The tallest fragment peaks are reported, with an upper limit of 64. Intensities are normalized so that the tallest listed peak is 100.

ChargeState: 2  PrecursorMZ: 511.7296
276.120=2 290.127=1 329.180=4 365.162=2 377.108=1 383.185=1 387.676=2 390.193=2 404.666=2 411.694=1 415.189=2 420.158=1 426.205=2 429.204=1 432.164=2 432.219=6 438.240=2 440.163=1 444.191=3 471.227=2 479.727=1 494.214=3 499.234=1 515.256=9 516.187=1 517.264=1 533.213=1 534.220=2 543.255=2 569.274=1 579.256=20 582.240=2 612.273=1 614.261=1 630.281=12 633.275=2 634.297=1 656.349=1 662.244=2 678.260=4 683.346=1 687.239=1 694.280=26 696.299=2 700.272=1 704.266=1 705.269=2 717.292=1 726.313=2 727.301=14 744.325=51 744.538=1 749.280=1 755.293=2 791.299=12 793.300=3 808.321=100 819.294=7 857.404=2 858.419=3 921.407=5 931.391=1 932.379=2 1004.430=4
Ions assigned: [(276.120, "y_2"), (290.127, "y_4²⁺"), (329.180, "b_3"), (404.666, "y_6²⁺"), (415.189, "y_3-NH3"), (429.204, "b_7-H2O²⁺"), (432.219, "y_3"), (515.256, "y_4-CH4SO"), (533.213, "int(NDM[Oxidation]R)"), (579.256, "y_4"), (630.281, "y_5-CH4SO"), (683.346, "b_6-CH4SO"), (694.280, "y_5"), (744.325, "y_6-CH4SO"), (791.299, "y_6-NH3"), (808.321, "y_6"), (857.404, "y_7-CH4SO"), (921.407, "y_7")]
Sequence: TLNDM[Oxidation]RQE
Conf.: firm
Intensity explained: 72%; Backbone bonds with an ion: 6 of 7; Protein: Keratin, type I cytoskeletal 9 (KRT9, P35527); Protein positions: 322-329; Taxon: Homo sapiens; Neutral mass: 1021.445 Da; Specificity: one end was not made by the enzyme; Residues whose order the peaks leave open: Q7-E8

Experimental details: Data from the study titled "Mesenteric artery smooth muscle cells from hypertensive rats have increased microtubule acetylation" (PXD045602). The sample comes from Rattus norvegicus. The sample: material: mesenteric artery; extract: anti-acetylated tubulin immunoprecipitation, trypsin and Glu-C digest. Digest: trypsin. The instrument used was timsTOF Pro. Fragment m/z values are singly charged equivalents where a charge could be assigned, and as recorded otherwise.